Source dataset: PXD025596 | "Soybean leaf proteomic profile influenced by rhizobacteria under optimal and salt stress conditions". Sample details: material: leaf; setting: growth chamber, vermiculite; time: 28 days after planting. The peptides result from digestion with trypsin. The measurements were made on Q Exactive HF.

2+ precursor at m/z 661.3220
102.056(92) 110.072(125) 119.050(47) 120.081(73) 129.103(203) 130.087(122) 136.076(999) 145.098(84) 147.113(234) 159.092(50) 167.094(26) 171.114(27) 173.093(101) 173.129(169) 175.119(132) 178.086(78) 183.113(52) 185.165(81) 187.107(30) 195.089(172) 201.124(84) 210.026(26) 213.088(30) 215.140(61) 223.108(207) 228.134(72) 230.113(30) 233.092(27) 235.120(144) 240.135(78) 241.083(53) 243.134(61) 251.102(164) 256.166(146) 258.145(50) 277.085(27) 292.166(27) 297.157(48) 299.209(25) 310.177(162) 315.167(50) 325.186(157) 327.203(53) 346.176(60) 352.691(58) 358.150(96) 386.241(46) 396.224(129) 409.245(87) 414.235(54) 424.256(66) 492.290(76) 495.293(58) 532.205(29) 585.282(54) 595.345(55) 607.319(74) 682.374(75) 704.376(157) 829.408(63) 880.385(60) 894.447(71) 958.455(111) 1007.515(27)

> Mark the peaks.
136.076: immonium Y
147.113: y1
223.108: a2
129.103: y1-H2O
251.102: b2
310.177: y2
130.087: y1-NH3
958.455: y8
102.056: immonium E
409.245: y3
682.374: y6
829.408: y7
346.176: b3-H2O
595.345: y5
233.092: b2-H2O
292.166: y2-H2O

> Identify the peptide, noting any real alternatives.
YSIEM[Oxidation]SSVVYK
Estimated confidence: 99%

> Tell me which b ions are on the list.
b2.

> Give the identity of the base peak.
For m/z 136.076, the assignment is immonium Y: the immonium ion of tyrosine.

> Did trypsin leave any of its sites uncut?
None present.